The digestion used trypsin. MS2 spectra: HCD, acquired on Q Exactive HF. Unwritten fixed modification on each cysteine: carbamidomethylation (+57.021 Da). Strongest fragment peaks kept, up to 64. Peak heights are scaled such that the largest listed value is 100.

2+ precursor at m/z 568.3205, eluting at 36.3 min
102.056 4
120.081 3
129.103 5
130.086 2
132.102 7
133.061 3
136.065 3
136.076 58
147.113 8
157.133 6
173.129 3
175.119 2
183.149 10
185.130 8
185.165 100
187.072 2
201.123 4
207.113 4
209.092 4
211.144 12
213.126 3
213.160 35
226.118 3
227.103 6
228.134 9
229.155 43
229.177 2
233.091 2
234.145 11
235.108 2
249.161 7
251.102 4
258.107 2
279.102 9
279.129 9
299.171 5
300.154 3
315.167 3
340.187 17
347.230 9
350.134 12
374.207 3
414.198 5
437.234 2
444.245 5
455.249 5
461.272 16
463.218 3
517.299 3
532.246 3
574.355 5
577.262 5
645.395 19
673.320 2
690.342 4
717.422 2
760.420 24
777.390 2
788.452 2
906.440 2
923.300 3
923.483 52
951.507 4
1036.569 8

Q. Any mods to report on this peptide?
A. Nope.

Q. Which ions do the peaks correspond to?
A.
- 129.103: y1-18
- 130.086: y1-17
- 136.076: Imm-Y
- 147.113: y1
- 157.133: int. AI-28
- 173.129: int. LS-28
- 185.130: int. AI
- 185.165: a2
- 187.072: int. DA
- 201.123: int. LS
- 213.160: b2
- 228.134: int. IN
- 234.145: y2
- 299.171: int. AIN
- 300.154: int. DAI
- 315.167: int. NLS
- 347.230: y3
- 350.134: int. YDA
- 414.198: int. DAIN
- 444.245: y4-17
- 461.272: y4
- 463.218: int. LYDA
- 574.355: y5
- 645.395: y6
- 760.420: y7
- 923.483: y8
- 1036.569: y9

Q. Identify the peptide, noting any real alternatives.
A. {"VLYDAINLSK": "99%"}

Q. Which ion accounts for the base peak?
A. The ion a2 gives the peak at m/z 185.165; it corresponds to the first 2 residues (VL), charge 1+, minus CO.

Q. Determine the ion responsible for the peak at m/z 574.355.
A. It is y5 at m/z 574.355: the last 5 residues (INLSK), charge 1+.

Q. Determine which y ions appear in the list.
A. y1, y2, y3, y4, y5, y6, y7, y8 and y9.

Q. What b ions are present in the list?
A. b2.